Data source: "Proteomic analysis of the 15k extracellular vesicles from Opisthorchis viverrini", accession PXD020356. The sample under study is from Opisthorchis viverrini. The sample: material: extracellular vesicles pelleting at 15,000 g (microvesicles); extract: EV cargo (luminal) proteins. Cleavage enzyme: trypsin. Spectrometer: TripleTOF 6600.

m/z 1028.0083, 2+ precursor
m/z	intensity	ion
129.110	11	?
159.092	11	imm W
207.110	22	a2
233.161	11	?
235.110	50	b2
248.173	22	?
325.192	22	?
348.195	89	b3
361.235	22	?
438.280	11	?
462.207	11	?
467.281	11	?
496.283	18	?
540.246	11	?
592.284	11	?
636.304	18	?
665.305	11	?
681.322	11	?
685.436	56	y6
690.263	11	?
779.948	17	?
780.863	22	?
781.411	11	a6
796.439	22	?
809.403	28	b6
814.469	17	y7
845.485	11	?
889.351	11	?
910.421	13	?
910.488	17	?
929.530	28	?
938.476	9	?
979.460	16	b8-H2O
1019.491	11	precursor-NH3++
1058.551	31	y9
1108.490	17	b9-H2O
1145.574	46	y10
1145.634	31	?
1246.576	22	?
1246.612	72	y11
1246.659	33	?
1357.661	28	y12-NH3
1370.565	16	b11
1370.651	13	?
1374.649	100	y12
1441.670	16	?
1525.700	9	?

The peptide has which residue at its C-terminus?
The residue is threonine (T).

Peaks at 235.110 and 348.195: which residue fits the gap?
The distance between the peaks is 113.085, which fits the residue mass of leucine or isoleucine (L/I), 113.084.

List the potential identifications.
{"AYLFWQTSEDEPNIIKT": "secure, 99%"}

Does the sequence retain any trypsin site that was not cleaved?
Missed cleavages: 1; C-terminal to K16.

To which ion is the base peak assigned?
What appears at m/z 1374.649 is y12, namely the last 12 residues (QTSEDEPNIIKT), charge 1+.

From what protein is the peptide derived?
EF-hand domain-containing protein (T265_08510, A0A074ZK01), residues 139 to 155.